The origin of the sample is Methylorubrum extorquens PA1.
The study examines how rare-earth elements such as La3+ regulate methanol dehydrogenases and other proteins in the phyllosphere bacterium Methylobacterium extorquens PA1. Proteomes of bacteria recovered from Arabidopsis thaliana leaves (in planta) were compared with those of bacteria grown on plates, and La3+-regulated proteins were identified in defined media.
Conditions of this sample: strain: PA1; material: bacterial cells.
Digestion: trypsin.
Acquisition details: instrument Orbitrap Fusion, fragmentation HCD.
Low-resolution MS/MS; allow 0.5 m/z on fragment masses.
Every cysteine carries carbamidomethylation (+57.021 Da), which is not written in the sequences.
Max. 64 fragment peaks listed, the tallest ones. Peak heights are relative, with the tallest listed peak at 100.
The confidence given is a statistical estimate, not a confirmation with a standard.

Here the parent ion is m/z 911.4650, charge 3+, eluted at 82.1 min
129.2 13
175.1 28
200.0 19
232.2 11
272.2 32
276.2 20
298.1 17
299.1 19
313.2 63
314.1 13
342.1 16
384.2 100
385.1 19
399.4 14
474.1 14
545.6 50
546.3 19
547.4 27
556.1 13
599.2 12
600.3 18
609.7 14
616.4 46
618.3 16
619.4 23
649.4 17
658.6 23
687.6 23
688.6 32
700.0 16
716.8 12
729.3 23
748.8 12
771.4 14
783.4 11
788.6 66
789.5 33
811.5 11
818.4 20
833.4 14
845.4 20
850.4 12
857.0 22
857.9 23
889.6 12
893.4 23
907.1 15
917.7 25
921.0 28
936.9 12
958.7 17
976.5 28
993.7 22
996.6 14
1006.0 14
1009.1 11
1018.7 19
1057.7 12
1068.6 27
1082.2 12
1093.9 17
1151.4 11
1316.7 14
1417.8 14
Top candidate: (+43.01)-GVIAYAEASDPAKTPAETETAAGVLTR 85%
Modified residues: carbamylation on the N-terminus
Mass error: +2.5 ppm
Bonds covered: 17 of 26
Taxon: Methylorubrum extorquens
Ions assigned: y1 = 175.1, y2 = 276.2, y5 = 545.6, y6 = 616.4, y7 = 687.6, y8 = 788.6, y9 = 917.7, y10 = 1018.7, y13++ = 658.6, y17++ = 857.0, y20++ = 993.7, y22++ = 1093.9, y25+++ = 845.4, b2 = 200.0, b3 = 313.2, b4 = 384.2, b5 = 547.4, b6 = 618.3, b8 = 818.4, b14 = 1417.8, b17++ = 857.9, y8-NH3 = 771.4, b6-H2O = 600.3, b13 or y26++ = 1316.7, b4 iso1 = 385.1, y8 iso1 = 789.5